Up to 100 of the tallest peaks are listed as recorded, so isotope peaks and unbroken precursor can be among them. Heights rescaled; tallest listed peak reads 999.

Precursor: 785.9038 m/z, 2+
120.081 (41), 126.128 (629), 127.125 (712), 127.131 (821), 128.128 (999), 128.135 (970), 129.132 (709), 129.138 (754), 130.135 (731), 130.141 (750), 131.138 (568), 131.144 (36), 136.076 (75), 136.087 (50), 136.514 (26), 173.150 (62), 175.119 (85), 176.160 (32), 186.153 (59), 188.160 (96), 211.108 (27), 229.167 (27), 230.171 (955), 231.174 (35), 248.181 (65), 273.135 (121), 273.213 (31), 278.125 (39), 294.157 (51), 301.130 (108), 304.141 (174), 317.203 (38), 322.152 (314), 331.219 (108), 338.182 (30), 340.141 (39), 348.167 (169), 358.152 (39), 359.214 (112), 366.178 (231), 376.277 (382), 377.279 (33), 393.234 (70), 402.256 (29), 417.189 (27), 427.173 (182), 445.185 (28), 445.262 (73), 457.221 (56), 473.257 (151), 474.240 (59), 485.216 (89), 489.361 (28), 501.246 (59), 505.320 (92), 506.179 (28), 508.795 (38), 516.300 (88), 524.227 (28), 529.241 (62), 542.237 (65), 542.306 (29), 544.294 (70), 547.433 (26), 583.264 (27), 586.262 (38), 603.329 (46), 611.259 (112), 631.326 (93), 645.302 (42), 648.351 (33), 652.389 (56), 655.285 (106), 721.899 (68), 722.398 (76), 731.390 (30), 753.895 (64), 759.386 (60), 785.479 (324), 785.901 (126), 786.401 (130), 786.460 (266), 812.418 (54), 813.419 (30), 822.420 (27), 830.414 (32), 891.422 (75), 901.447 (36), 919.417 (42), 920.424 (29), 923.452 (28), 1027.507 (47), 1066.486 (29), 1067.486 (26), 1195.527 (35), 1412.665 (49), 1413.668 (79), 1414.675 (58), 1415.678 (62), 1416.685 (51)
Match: [TMT6plex]-ENASQC[Carbamidomethyl]FEK[TMT6plex]
Confidence: almost certain, 99%
Mass error: +4.3 ppm
Explained intensity: 71%
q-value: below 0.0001
Source protein: RNA polymerase-associated protein CTR9 homolog (Ctr9, Q62018)
Stretches of unproven order: none
Assigned peaks: F immonium at 120.081, reporter at 126.128, reporter at 127.125, reporter at 127.131, reporter at 128.128, reporter at 128.135, reporter at 129.132, reporter at 129.138, reporter at 130.135, reporter at 130.141, reporter at 131.138, reporter at 131.144, tag ion at 230.171, tag ion isotope at 231.174, a1 at 331.219, b1 at 359.214, y1 at 376.277, y1 isotope at 377.279, a2 at 445.262, b2 at 473.257, y2 at 505.320, a3 at 516.300, b3 at 544.294, a4 at 603.329, b4 at 631.326, y3 at 652.389, a5 at 731.390, b5 at 759.386, precursor++ at 785.901, precursor++ isotope at 786.401, y4 at 812.418, y4 isotope at 813.419, a6 at 891.422, b6 at 919.417, b6 isotope at 920.424, y5-NH3 at 923.452, y6 at 1027.507, b7 at 1066.486, b7 isotope at 1067.486, b8 at 1195.527

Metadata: Sample source (organism): Mus musculus. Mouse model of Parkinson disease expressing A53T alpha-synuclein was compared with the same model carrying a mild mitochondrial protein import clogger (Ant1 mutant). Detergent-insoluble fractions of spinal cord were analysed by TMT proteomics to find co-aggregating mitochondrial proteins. enzyme=trypsin. The measurements were made on Orbitrap Fusion Lumos.